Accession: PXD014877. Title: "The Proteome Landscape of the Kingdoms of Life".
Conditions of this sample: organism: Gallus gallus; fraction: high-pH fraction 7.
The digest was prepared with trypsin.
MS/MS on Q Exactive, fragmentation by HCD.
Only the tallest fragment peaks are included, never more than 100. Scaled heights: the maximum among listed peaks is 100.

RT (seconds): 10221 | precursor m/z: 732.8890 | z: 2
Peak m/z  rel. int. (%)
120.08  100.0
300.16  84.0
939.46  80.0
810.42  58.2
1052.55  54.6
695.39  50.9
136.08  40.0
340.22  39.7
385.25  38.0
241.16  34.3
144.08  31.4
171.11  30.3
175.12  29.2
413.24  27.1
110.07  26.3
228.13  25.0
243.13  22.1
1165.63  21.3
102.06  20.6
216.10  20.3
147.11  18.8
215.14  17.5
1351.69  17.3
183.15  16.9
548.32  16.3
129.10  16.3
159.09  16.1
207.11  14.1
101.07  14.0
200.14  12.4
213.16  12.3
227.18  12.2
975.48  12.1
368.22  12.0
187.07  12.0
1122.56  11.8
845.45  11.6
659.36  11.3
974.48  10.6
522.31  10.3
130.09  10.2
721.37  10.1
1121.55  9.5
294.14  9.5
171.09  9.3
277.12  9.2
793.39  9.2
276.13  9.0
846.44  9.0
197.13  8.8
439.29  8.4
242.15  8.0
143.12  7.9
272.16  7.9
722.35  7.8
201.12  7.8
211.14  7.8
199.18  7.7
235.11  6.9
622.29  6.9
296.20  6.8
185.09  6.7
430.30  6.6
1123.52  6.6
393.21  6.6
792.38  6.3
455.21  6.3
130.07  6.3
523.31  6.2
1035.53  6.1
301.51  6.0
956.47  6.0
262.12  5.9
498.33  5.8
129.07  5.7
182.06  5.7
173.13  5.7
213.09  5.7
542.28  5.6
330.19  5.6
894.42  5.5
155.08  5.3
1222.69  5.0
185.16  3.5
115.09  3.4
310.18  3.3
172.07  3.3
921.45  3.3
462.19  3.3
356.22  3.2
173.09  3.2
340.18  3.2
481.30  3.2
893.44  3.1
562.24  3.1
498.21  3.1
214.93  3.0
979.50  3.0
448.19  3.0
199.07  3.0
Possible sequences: {"IGELLEDFYPIR": "99%"}
Modified residues: none
Elemental formula: C69H105N15O20
Theoretical neutral mass: 1463.7660 Da
Mass error: -1.8 ppm
Cleavages seen: 10 of 11
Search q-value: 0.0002
From protein: NADH dehydrogenase [ubiquinone] 1 subunit C2 (NDUFC2, A0A1D5NUY6)
Residues: 99-110
Taxon: Gallus gallus
Neutral mass: 1463.763 Da
Order not shown by the fragments: P10-I11
Fragment matches: 175.12: y1, 385.25: y3, 548.32: y4, 695.39: y5, 810.42: y6, 939.46: y7, 1052.55: y8, 1165.63: y9, 1351.69: y11, 171.11: b2, 300.16: b3, 413.24: b4, 368.22: y3-NH3, 793.39: y6-NH3, 921.45: y7-H2O, 1035.53: y8-NH3, 143.12: a2, 272.16: a3, 183.15: int PI-CO, 187.07: int GE, 199.18: int LL-CO, 211.14: int PI, 215.14: int EL-CO, 227.18: int LL, 243.13: int EL, 356.22: int ELL, 102.06: imm. E, 120.08: imm. F, 136.08: imm. Y